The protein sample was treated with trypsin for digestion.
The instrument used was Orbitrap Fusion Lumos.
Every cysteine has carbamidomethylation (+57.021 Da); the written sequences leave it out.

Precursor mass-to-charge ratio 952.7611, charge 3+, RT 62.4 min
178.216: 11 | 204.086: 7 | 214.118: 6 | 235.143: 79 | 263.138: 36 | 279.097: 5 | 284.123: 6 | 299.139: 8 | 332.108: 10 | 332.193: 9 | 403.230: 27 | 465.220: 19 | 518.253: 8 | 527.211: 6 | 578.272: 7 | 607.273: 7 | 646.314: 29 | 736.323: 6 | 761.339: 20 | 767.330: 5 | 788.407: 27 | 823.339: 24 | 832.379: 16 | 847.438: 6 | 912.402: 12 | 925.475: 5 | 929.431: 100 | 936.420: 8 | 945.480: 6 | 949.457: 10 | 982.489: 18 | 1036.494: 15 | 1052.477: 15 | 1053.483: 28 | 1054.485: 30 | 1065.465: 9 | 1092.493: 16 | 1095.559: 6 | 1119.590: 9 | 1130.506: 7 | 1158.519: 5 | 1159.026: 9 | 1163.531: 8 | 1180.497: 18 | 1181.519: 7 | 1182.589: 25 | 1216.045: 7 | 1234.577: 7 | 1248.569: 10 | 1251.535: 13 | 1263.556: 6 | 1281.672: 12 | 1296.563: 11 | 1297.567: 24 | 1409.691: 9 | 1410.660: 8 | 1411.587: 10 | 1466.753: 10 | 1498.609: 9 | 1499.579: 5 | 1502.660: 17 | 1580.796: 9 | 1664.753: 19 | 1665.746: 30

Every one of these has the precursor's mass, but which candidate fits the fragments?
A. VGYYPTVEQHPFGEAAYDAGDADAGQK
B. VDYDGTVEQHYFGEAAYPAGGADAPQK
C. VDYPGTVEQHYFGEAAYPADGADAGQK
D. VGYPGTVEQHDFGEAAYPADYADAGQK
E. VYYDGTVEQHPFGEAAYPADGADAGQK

Which one? E, VYYDGTVEQHPFGEAAYPADGADAGQK. Count the b and y ions that match: 6 for A, 0 for B, 11 for C, 3 for D and 16 for E.

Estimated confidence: 0.99
Marked peaks: a2+ at 235.143 | b2+ at 263.138 | YD internal at 279.097 | PAD internal at 284.123 | y3+ at 332.193 | y4+ at 403.230 | y10++ at 465.220 | y5+ at 518.253 | PADGAD internal at 527.211 | y7+ at 646.314 | y8+ at 761.339 | y9+ at 832.379 | y10-NH3+ at 912.402 | y10+ at 929.431 | y11+ at 1092.493 | y23++ at 1158.519 | y23++ isotope at 1159.026 | y12+ at 1163.531 | y24++ at 1216.045 | y13+ at 1234.577 | y25++ at 1297.567 | y17+ at 1664.753 | y17+ isotope at 1665.746